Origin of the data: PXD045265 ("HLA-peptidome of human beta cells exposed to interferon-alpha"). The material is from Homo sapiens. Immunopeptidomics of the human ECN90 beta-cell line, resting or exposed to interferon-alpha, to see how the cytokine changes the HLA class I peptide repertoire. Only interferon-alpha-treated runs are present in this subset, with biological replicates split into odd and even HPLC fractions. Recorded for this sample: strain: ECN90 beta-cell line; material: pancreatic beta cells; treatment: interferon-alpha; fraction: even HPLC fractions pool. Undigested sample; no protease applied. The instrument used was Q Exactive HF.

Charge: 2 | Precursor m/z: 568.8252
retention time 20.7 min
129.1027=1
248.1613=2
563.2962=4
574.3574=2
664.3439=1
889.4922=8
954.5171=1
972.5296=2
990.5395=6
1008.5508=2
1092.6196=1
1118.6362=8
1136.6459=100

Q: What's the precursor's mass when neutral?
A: Computed: 1135.636 Da. Method: (m/z − 1.00728) × 2.

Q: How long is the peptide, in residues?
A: 9 residues in total.

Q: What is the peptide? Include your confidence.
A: RKYDTPKTK (firm)

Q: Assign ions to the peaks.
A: y1-H2O = 129.1027, y2 = 248.1613, b4 = 563.2962, y5 = 574.3574, b5 = 664.3439, b7 = 889.4922, b8-H2O = 972.5296, b8 = 990.5395, p = 1136.6459

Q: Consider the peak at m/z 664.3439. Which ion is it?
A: Peak at m/z 664.3439, assigned b5: the first 5 residues (RKYDT), charge 1+.

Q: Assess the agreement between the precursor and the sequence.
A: Calculated m/z: 568.8248; error: +0.8 ppm.